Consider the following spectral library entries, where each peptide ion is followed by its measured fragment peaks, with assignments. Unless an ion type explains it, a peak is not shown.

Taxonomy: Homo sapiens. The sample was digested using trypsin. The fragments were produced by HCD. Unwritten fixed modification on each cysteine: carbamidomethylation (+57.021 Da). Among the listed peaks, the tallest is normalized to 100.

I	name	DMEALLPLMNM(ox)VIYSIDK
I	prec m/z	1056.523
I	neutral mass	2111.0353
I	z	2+
|Mass|Height [%]|Ion|
|:-:|:-:|:-:|
|183.149|8|internal LP-28|
|185.128|7|internal AL|
|201.087|13|internal EA|
|211.144|9|internal LP|
|219.079|31|a2|
|247.074|36|b2|
|261.090|10|internal ME|
|262.139|10|y2|
|314.170|8|internal EAL|
|332.127|20|internal MEA|
|376.117|53|b3|
|429.144|8|b4-18|
|447.153|100|b4|
|462.255|10|y4|
|532.243|17|a5|
|560.237|54|b5|
|603.262|10|internal PLMNM(ox)|
|625.318|21|y5|
|673.322|8|b6|
|702.329|17|internal PLMNM(ox)V|
|720.366|13|y12(2+)|
|738.402|17|y6|
|837.471|7|y7|
|1034.551|7|y9-64|
|1098.550|9|y9|
|1165.588|8|y10-64|
|1229.594|10|y10|
|1375.726|69|y12-64|
|1439.724|66|y12|
|1488.811|9|y13-64|
$$$$
Match confidence: fairly high, 95%
Alternatives: DMEALLPLM(ox)NMVIYSIDK (very low, 5%)

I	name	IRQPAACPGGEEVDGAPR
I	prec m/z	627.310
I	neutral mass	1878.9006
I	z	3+
|Mass|Height [%]|Ion|
|:-:|:-:|:-:|
|133.043|39|immonium C(cam)|
|155.082|15|internal PG|
|175.119|21|y1|
|212.103|15|internal PGG|
|253.166|9|b2-17|
|255.145|15|y2-17|
|270.192|8|b2|
|272.172|17|y2|
|319.193|11|b6(2+)|
|341.145|24|internal PGGE|
|383.204|43|y4-17|
|398.251|13|b3|
|399.208|10|b7(2+)|
|400.230|100|y4|
|470.188|14|internal PGGEE|
|515.257|57|y5|
|542.257|47|y11(2+)|
|566.341|20|b5|
|609.384|25|a6|
|614.326|40|y6|
|637.378|78|b6|
|743.369|47|y7|
|769.414|41|a7|
|797.409|85|b7|
|872.410|15|y8|
|929.432|41|y9|
|951.482|9|b9|
|986.453|53|y10|
|1008.508|9|b10|
|1083.506|100|y11|
$$$$
Match confidence: high, 99%